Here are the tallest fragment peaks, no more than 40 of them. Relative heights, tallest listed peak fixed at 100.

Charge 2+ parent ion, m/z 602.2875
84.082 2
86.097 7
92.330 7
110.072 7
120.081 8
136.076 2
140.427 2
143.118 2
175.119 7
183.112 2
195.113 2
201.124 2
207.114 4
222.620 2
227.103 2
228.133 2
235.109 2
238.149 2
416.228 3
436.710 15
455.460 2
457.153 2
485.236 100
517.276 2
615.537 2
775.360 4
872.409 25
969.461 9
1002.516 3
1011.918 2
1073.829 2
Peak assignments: 175.119 is y1 +R; 416.228 is y4 +GPS; 517.276 is y5 +T; 775.360 is y7 +EE; 872.409 is y8 +P; 436.710 is y8 2+; 969.461 is y9 +P; 485.236 is y9 2+; 235.109 is b2 +FS; 207.114 is a2; 195.113 is int PP; 227.103 is int PE; 120.081 is imm(F)
Proposed peptide: FSPPEETGPSR (confidence 0.99)
Mods: none
Backbone bonds with an ion: 6 of 10
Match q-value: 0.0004
Protein match: Transport and Golgi organization protein 1 homolog (Mia3, Q8BI84)
Position in protein: 609-619
Protein's organism: Mus musculus
Neutral mass: 1202.560 Da
Order taken from the database: F1-S2, G8-S10

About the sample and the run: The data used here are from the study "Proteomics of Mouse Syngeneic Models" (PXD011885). This one is from Mus musculus. Experimental condition: strain: F9; tumor type: teratocarcinoma; extract: membrane-enriched fraction. Enzyme used for proteolysis: trypsin. How were the spectra acquired? On Q Exactive, using HCD.